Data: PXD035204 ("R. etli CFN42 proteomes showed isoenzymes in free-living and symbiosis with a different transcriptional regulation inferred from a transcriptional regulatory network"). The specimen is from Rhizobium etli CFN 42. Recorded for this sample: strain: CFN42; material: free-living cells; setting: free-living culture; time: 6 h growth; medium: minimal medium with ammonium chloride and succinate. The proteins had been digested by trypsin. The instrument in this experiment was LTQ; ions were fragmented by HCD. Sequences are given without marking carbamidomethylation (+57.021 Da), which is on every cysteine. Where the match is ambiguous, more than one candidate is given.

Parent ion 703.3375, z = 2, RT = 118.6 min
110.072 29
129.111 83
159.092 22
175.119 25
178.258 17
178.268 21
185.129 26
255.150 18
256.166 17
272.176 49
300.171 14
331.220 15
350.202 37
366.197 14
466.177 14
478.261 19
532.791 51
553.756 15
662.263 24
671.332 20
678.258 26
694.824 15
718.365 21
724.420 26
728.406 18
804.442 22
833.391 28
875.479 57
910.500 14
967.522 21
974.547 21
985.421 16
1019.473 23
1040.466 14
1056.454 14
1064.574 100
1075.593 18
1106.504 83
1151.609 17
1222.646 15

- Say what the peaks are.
  175.119: y1 +R | 718.365: y6 | 833.391: y7 +D | 1019.473: y8 +W | 1106.504: y9 +S | 553.756: y9++ | 300.171: b2 +WL | 272.176: a2 | 694.824: p-NH3++ | 110.072: imm. H | 159.092: imm. W

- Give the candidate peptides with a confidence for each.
  WLSWDASHFTR (prob. 0.99)

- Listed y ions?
  y1, y6, y7, y8 and y9.

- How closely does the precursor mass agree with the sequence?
  Since the calculated m/z is 703.3360, the error works out to +2.1 ppm.

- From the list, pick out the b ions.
  b2.

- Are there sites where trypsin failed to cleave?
  None were missed.